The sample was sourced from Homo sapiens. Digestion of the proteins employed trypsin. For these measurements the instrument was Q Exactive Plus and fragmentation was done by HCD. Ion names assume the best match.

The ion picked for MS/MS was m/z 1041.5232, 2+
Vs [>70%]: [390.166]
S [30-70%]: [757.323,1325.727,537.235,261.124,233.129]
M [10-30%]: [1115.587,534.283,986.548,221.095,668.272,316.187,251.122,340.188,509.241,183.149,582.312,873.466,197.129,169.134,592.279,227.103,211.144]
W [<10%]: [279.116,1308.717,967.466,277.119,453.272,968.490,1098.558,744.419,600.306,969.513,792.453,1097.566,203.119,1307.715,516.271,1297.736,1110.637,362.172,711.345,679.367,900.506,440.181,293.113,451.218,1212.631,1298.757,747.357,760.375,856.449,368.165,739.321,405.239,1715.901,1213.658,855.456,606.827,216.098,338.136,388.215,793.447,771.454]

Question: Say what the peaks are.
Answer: 216.098 -> b2; 221.095 -> y2; 340.188 -> internal PEL; 368.165 -> y3; 388.215 -> b4-NH3; 390.166 -> internal PYE; 405.239 -> b4; 440.181 -> internal YEF; 453.272 -> internal PELL; 516.271 -> b5-H2O; 534.283 -> b5; 537.235 -> internal PYEF; 582.312 -> internal PELLE; 600.306 -> internal PIPYE; 606.827 -> b11^2; 668.272 -> internal PYEFM; 679.367 -> internal PELLEP; 739.321 -> y6-H2O; 757.323 -> y6; 760.375 -> b7; 855.456 -> b8-H2O; 873.466 -> b8; 967.466 -> y8; 969.513 -> b9-NH3; 986.548 -> b9; 1098.558 -> b10-NH3; 1115.587 -> b10; 1212.631 -> b11; 1297.736 -> a12; 1307.715 -> b12-H2O; 1308.717 -> b12-H2O+i; 1325.727 -> b12

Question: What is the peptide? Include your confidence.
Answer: TNGK[Label:2H(4)]EPELLEPIPYEFMA
Est. probability: 99%

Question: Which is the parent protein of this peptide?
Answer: Large ribosomal subunit protein eL21 (RPL21, P46778), residues 143 to 160.

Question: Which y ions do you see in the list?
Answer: y2, y3, y6 and y8.

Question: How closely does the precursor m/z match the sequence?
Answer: The expected m/z is 1041.5237, making the error -0.5 ppm.